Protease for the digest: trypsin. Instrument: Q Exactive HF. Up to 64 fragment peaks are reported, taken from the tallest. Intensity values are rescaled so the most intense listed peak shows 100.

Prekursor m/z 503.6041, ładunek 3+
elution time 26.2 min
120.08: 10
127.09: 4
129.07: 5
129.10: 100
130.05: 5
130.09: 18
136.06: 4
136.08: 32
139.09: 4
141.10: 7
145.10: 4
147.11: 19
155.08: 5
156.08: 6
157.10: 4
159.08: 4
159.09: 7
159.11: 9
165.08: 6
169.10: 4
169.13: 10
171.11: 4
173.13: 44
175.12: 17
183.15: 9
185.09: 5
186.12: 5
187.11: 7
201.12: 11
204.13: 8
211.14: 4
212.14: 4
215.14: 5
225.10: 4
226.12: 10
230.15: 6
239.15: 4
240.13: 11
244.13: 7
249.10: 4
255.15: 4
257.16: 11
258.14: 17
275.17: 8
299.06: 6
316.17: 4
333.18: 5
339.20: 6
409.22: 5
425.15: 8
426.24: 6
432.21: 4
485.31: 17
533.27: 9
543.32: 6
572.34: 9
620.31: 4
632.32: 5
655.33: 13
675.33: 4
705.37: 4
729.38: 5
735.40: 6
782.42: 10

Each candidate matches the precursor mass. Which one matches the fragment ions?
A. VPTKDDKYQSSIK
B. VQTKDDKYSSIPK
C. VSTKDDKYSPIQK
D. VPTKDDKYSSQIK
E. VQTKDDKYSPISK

C
In terms of matched b and y ions, the counts are 2 for A, 3 for B, 7 for C, 2 for D and 3 for E.

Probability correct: 99%
Peak labels: y1-H2O+ at 129.10 | immonium Y at 136.08 | y1+ at 147.11 | y1-NH3+ at 130.09 | y2-NH3+ at 258.14 | y4+ at 485.31 | y2-H2O+ at 257.16 | y5+ at 572.34 | a2+ at 159.11 | y2+ at 275.17 | b2+ at 187.11 | y6+ at 735.40 | int PIQ at 339.20 | b2-H2O+ at 169.10 | y12++ at 705.37 | int STKD at 432.21